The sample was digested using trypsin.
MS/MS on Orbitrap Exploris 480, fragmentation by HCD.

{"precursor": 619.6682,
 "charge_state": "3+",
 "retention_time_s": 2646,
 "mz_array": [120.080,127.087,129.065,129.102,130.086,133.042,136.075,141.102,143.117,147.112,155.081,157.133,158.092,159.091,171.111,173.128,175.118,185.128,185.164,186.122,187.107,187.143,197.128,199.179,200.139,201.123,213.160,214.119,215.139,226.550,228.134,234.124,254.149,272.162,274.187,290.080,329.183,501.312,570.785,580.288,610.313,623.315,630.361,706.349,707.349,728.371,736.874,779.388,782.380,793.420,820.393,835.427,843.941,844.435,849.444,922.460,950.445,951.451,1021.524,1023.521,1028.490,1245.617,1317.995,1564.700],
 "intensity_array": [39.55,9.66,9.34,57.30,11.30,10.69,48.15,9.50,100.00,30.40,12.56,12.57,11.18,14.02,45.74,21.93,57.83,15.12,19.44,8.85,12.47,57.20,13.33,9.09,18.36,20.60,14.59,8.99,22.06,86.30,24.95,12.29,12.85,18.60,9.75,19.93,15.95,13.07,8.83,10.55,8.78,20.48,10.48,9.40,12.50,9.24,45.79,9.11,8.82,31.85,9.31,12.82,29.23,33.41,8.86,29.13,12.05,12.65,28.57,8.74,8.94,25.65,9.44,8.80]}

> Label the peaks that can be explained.
y1 +R	175.118
y4 +TPK	501.312
y5 +E	630.361
y6 +Y	793.420
y7 +E	922.460
y8 +V	1021.524
y10 +SH	1245.617
y10++	623.315
y12++ +NI	736.874
y14++ +TI	843.941
b2 +GI	171.111
b3 +T	272.162
y1-NH3	158.092
y9-H2O++	570.785
y12-NH3++	728.371
y14-NH3++	835.427
b3-H2O	254.149
a2	143.117
IS-CO internal	173.128
IT-CO internal	187.143
IT-H2O internal	197.128
IN-CO internal	200.139
IS internal	201.123
IT internal	215.139
IN internal	228.134
TIN internal	329.183
Imm-Y	136.075

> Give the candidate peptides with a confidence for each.
GITINISHVEYETPKR
Chance of being right: 0.99